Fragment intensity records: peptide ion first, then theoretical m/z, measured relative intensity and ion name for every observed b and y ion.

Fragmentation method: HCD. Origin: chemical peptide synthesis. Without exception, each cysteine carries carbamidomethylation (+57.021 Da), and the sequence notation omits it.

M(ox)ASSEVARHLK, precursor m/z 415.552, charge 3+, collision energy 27
147.113	153	y(1)
219.080	112	b(2)
260.197	87	y(2)
277.182	11	y(4)^2
306.112	13	b(3)
312.701	64	y(5)^2
362.235	240	y(6)^2
397.256	14	y(3)
424.700	42	b(8)^2
426.756	139	y(7)^2
470.272	280	y(8)^2
493.230	24	b(9)^2
513.788	999	y(9)^2
549.307	570	y(10)^2
553.357	29	y(4)
624.394	87	y(5)
723.462	45	y(6)
848.393	34	b(8)
852.505	26	y(7)
939.537	17	y(8)

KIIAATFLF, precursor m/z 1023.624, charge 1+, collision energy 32
355.270	413	b(3)
426.307	447	b(4)
497.345	694	b(5)
598.392	756	b(6)
745.461	899	b(7)
858.545	999	b(8)

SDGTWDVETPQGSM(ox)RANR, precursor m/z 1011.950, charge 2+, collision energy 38
175.119	999	y(1)
203.066	457	b(2)
260.088	242	b(3)
289.162	173	y(2)
360.199	541	y(3)
361.135	479	b(4)
567.278	427	y(10)^2
662.242	222	b(6)
681.333	685	y(12)^2
910.921	678	y(16)^2

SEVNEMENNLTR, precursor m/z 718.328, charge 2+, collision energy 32
175.119	135	y(1)
217.082	999	b(2)
276.167	160	y(2)
316.150	127	b(3)
389.251	91	y(3)
430.193	42	b(4)
503.294	92	y(4)
559.236	85	b(5)
617.337	325	y(5)
746.379	584	y(6)
877.420	865	y(7)
1006.462	447	y(8)
1120.505	747	y(9)
1219.574	169	y(10)

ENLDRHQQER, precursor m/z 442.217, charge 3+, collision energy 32
175.119	502	y(1)
427.223	900	y(6)^2
432.220	323	y(3)
484.736	861	y(7)^2
541.279	999	y(8)^2
560.279	395	y(4)
598.300	744	y(9)^2

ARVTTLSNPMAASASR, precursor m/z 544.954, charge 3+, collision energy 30
175.119	100	y(1)
262.151	22	y(2)
333.188	54	y(3)
395.697	511	y(8)^2
420.220	206	y(4)
422.238	28	b(8)^2
470.764	115	b(9)^2
491.257	397	y(5)
529.309	126	b(5)
562.294	999	y(6)
642.393	136	b(6)
686.356	26	b(14)^2
693.335	286	y(7)
729.425	158	b(7)
790.388	388	y(8)
843.468	798	b(8)
991.463	24	y(10)

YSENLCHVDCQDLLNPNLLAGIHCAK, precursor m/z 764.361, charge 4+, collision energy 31
147.113	162	y(1)
218.150	79	y(2)
229.120	130	y(6)^3
251.103	277	b(2)
378.181	206	y(3)
378.695	146	y(7)^2
435.237	134	y(8)^2
474.262	306	y(13)^3
494.188	87	b(4)
515.240	351	y(4)
559.732	48	b(9)^2
597.327	820	y(11)^2
628.324	139	y(5)
646.329	484	y(17)^3
654.348	290	y(12)^2
685.345	526	y(6)
710.890	92	y(13)^2
756.382	999	y(7)
761.290	339	b(12)^2
817.832	124	b(13)^2
869.466	565	y(8)
874.374	79	b(14)^2
964.458	112	y(25)^3
968.990	382	y(17)^2
982.550	223	y(9)
1026.504	98	y(18)^2
1096.593	120	y(10)
1193.646	374	y(11)
1307.689	104	y(12)

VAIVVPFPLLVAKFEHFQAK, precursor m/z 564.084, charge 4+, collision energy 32
147.113	36	y(1)
171.113	218	b(2)
218.150	15	y(2)
284.197	255	b(3)
383.265	150	b(4)
482.334	101	b(5)
493.277	45	y(4)
509.961	227	y(13)^3
553.293	77	y(9)^2
558.984	45	y(14)^3
579.386	35	b(6)
591.335	344	y(15)^3
602.827	120	y(10)^2
624.357	145	y(16)^3
630.336	52	y(5)
659.369	231	y(11)^2
715.911	136	y(12)^2
726.455	50	b(7)
764.438	999	y(13)^2
837.972	123	y(14)^2
886.498	645	y(15)^2
906.447	58	y(7)
936.033	123	y(16)^2
985.567	29	y(17)^2
1034.542	33	y(8)
1105.579	64	y(9)
1204.647	44	y(10)

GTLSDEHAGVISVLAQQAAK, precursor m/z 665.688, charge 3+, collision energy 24
147.113	373	y(1)
159.076	128	b(2)
218.150	195	y(2)
272.160	98	b(3)
365.216	89	y(7)^2
458.267	94	y(9)^2
484.228	85	b(10)^2
540.770	92	b(11)^2
545.304	323	y(5)
584.286	113	b(12)^2
616.341	888	y(6)
690.362	178	b(14)^2
729.425	999	y(7)
828.494	162	y(8)
862.452	304	y(17)^2
889.458	84	b(18)^2
915.526	379	y(9)
918.994	189	y(18)^2
924.976	102	b(19)^2
967.448	452	b(10)
1080.532	113	b(11)
1167.564	123	b(12)
1266.632	105	b(13)

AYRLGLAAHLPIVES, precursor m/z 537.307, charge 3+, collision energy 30
106.050	375	y(1)
235.092	86	y(2)
334.161	18	y(3)
337.703	3	b(6)^2
391.209	11	b(3)
408.740	6	b(8)^2
477.269	617	b(9)^2
504.293	4	b(4)
525.303	24	y(10)^2
533.811	928	b(10)^2
544.298	3	y(5)
561.314	6	b(5)
582.338	400	b(11)^2
638.880	999	b(12)^2
688.406	338	y(13)^2
688.414	338	b(13)^2
745.436	21	b(7)
752.935	164	b(14)^2
816.473	99	b(8)
953.532	80	b(9)
1049.599	3	y(10)
1066.616	264	b(10)
1276.752	3	b(12)

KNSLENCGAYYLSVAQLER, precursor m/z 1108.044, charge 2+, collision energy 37
175.119	906	y(1)
243.145	344	b(2)
304.162	171	y(2)
330.177	169	b(3)
417.246	225	y(3)
443.261	91	b(4)
545.304	189	y(4)
572.304	189	b(5)
616.341	496	y(5)
715.410	261	y(6)
802.442	634	y(7)
915.526	530	y(8)
1078.589	768	y(9)
1241.652	899	y(10)
1300.563	106	b(11)
1312.690	295	y(11)
1369.711	999	y(12)
1529.742	606	y(13)
1643.785	495	y(14)
1772.827	278	y(15)
1972.943	160	y(17)

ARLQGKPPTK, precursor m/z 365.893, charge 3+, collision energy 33
147.113	549	y(1)
221.637	270	y(4)^2
228.146	241	b(2)
248.160	297	y(2)
345.213	753	y(3)
376.232	365	b(7)^2
442.266	999	y(4)
526.310	245	b(5)
654.405	521	b(6)